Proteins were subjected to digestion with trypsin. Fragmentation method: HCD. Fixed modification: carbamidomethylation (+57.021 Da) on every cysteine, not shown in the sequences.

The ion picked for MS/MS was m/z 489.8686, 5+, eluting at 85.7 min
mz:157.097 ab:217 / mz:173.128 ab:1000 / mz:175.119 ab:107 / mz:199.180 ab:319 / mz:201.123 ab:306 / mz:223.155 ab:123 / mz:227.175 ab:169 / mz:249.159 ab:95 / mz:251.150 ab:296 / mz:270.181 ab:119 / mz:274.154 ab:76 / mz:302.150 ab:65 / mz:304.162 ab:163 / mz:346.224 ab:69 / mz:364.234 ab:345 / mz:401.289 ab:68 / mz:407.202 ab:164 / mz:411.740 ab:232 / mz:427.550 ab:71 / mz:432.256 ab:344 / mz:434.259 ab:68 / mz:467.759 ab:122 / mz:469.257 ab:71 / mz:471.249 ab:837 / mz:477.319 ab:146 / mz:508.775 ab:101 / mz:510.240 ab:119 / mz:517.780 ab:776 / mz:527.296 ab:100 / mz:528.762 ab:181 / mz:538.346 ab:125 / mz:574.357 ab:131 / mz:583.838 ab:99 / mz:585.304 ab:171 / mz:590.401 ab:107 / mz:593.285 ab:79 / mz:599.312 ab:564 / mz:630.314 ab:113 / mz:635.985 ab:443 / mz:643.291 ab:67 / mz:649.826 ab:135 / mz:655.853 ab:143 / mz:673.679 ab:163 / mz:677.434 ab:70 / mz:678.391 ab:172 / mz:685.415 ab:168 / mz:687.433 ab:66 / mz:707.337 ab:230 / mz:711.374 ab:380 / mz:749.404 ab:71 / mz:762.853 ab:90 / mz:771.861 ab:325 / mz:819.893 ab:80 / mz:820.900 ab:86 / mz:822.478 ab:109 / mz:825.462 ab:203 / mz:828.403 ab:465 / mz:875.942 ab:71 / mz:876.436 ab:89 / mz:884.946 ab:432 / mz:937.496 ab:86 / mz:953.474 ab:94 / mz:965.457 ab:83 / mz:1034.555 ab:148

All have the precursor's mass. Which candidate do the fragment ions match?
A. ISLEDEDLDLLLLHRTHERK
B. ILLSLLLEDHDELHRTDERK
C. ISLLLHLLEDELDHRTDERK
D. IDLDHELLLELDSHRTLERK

C fits best. Tally of matched b and y ions: 4 for A, 7 for B, 15 for C and 1 for D.

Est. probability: 99%
Fragment assignments:
173.128: a_2
199.180: int LL-CO
201.123: b_2
223.155: int LH-CO
227.175: int LL
251.150: int LH
364.234: int LLH
432.256: y_3
471.249: y_7 2+
477.319: int LLLH
510.240: int DHRT
528.762: y_8 2+
585.304: y_9 2+
630.314: y_5-H2O
635.985: y_15 3+
649.826: y_10 2+
673.679: y_16 3+
677.434: b_6
707.337: y_11 2+
711.374: y_17 3+
762.853: y_12-H2O 2+
771.861: y_12 2+
819.893: y_13-NH3 2+
828.403: y_13 2+
875.942: y_14-H2O 2+
876.436: y_14-NH3 2+
884.946: y_14 2+
953.474: y_15 2+